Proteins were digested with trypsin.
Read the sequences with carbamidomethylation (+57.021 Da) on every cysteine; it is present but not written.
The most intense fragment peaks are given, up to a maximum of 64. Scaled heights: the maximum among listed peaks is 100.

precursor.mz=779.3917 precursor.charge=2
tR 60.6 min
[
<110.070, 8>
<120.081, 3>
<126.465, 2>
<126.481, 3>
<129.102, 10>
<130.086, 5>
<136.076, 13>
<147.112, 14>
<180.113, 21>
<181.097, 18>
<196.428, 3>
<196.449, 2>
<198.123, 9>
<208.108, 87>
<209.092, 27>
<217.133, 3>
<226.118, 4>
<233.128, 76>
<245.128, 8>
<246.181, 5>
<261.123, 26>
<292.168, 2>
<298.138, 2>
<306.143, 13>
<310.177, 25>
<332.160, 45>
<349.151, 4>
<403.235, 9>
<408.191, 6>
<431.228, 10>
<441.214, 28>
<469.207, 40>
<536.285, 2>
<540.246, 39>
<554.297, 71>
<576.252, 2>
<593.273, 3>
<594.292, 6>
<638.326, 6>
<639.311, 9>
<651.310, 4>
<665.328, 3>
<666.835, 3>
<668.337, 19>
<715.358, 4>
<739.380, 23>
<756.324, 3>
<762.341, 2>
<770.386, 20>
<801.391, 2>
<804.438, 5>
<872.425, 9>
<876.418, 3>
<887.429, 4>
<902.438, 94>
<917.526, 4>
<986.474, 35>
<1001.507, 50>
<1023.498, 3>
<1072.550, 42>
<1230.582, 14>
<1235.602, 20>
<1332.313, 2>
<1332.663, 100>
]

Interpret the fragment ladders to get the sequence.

A neutral mass of 1556.769 Da follows from the precursor at m/z 779.3917 with charge 2+.

y series | from C-terminus | start H2O + H+ (19.018):
y1 147.112: +128.094 = K
y2 310.177: +163.065 = Y
y4 554.297: +244.120 = maybe F + P, or L/I + M; order not shown
y5 668.337: +114.040 = N
y6 739.380: +71.043 = A
y7 902.438: +163.058 = Y
y8 1001.507: +99.069 = V
y9 1072.550: +71.043 = A
y10 1235.602: +163.052 = Y
y11 1332.663: +97.061 = P
The last y ion falls 225.11 short of MH+, which corresponds to maybe P + Q; order not shown

Putting the steps together: [225.11]PYAVYAN[244.120]YK. This is not a full sequence.

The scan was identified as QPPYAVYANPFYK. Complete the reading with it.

225.11 = QP (calculated 225.111)
244.120 = PF (calculated 244.121)
Total: 1556.766 Da calculated, 1556.769 Da from the precursor.

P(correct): 0.99
Matched peaks: 120.081 (imm. F), 129.102 (y1-H2O), 130.086 (y1-NH3), 136.076 (imm. Y), 147.112 (y1), 198.123 (a2), 208.108 (b2-H2O), 209.092 (b2-NH3), 217.133 (internal PF-CO), 226.118 (b2), 233.128 (internal PY-CO), 245.128 (internal PF), 261.123 (internal PY), 306.143 (b3-NH3), 310.177 (y2), 332.160 (internal PYA), 349.151 (internal YAN), 408.191 (internal PFY), 431.228 (internal PYAV), 469.207 (b4-NH3), 536.285 (y4-H2O), 540.246 (b5-NH3), 554.297 (y4), 594.292 (internal PYAVY), 638.326 (b6-H2O), 639.311 (b6-NH3), 651.310 (y5-NH3), 665.328 (internal PYAVYA), 666.835 (y11++), 668.337 (y5), 715.358 (y12++), 739.380 (y6), 770.386 (parent-H2O++), 801.391 (b7-H2O), 872.425 (b8-H2O), 902.438 (y7), 986.474 (b9-H2O), 1001.507 (y8), 1072.550 (y9), 1230.582 (b11-H2O), 1235.602 (y10), 1332.663 (y11)